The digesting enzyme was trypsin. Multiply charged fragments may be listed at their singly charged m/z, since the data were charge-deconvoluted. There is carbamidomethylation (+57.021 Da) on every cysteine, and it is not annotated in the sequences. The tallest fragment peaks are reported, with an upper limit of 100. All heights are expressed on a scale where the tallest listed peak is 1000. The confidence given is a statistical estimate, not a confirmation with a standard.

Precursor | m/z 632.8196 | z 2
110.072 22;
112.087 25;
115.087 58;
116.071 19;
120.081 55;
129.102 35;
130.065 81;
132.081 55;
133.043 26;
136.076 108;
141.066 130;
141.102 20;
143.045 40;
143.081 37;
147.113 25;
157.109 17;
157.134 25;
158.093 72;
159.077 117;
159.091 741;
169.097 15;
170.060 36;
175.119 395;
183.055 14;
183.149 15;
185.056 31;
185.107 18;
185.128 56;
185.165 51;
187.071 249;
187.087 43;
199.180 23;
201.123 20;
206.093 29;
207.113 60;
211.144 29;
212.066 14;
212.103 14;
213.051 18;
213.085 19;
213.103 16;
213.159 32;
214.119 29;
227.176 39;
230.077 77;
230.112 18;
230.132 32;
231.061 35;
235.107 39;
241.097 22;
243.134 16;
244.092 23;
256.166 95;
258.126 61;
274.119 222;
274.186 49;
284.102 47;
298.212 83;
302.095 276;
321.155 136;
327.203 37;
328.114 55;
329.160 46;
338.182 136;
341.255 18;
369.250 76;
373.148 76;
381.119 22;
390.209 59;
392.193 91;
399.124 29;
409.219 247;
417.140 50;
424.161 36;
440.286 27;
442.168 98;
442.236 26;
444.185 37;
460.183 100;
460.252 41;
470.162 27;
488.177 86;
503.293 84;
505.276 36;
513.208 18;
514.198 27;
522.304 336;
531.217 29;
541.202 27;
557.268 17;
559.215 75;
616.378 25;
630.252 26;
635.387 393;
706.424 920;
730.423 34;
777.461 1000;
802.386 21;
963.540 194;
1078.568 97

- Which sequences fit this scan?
  ADDWAALLAYR
Probability: 99%

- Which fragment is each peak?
  175.119 (y(1)), 338.182 (y(2)), 409.219 (y(3)), 522.304 (y(4)), 635.387 (y(5)), 706.424 (y(6)), 777.461 (y(7)), 963.540 (y(8)), 1078.568 (y(9)), 187.071 (b(2)), 302.095 (b(3)), 488.177 (b(4)), 559.215 (b(5)), 630.252 (b(6)), 157.109 (y(1)-H2O), 158.093 (y(1)-NH3), 321.155 (y(2)-NH3), 392.193 (y(3)-NH3), 505.276 (y(4)-NH3), 470.162 (b(4)-H2O), 541.202 (b(5)-H2O), 159.077 (a(2)), 460.183 (a(4)), 531.217 (a(5)), 115.087 (int. AA-CO), 143.081 (int. AA), 157.134 (int. AL-CO), 185.128 (int. AL), 199.180 (int. LL-CO), 207.113 (int. AY-CO), 227.176 (int. LL), 231.061 (int. DD), 235.107 (int. AY), 256.166 (int. AAL), 298.212 (int. ALL), 329.160 (int. WAA), 369.250 (int. AALL), 373.148 (int. DWA), 417.140 (int. DDW), 444.185 (int. DWAA), 112.087 (imm(R-NH3)), 136.076 (imm(Y)), 159.091 (imm(W))

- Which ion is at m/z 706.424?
  Identity of m/z 706.424: y(6) - the last 6 residues (ALLAYR), charge 1+.

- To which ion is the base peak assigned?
  m/z 777.461 is y(7): the last 7 residues (AALLAYR), charge 1+.